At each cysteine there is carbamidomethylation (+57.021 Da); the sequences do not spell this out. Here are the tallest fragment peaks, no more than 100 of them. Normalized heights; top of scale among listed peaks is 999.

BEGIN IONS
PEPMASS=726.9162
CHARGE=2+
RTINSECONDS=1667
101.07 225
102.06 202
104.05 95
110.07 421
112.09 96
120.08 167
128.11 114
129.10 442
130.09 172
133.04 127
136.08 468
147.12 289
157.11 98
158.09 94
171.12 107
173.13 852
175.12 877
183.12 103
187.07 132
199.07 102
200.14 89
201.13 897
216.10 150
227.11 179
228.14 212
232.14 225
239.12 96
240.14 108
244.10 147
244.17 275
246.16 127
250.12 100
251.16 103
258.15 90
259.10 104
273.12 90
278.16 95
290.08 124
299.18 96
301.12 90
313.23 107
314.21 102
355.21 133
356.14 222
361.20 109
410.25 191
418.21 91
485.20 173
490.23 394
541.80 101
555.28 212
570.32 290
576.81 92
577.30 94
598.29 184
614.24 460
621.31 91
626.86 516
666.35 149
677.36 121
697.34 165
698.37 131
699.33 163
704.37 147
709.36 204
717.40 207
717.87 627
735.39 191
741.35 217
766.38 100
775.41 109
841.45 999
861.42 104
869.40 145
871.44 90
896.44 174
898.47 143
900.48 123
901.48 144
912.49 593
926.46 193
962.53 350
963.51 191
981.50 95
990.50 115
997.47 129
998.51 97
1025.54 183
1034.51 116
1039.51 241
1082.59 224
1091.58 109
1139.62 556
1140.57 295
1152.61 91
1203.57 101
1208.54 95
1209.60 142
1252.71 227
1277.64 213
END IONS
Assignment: SILGGLAPEKDQPK (confidence 99%)
Formula: C64H109N17O21; Precursor mass error: +13.4 ppm; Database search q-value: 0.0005; From protein: CCR4-NOT transcription complex subunit 1 (CNOT1, A5YKK6); Measured neutral mass: 1451.818 Da; Termini: one end was not made by the enzyme; Order taken from the database: S1-I2, G5-L6, P8-Q12
Fragment ions:
m/z 147.12: y1
m/z 244.17: y2
m/z 841.45: y7
m/z 912.49: y8
m/z 1082.59: y10
m/z 541.80: y10^2
m/z 1139.62: y11
m/z 570.32: y11^2
m/z 1252.71: y12
m/z 626.86: y12^2
m/z 201.13: b2
m/z 314.21: b3
m/z 129.10: y1-H2O
m/z 130.09: y1-NH3
m/z 355.21: y3-NH3
m/z 183.12: b2-H2O
m/z 410.25: b5-H2O
m/z 173.13: a2
m/z 299.18: internal-GGLA
m/z 598.29: internal-PEKDQ
m/z 101.07: Q immonium
m/z 102.06: E immonium

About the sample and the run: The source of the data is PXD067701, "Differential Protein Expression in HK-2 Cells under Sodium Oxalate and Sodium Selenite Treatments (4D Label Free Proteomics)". Species: Homo sapiens. Experimental condition: strain: HK-2; material: cells. Digestion was done with trypsin. Which instrument and fragmentation? Q Exactive and HCD.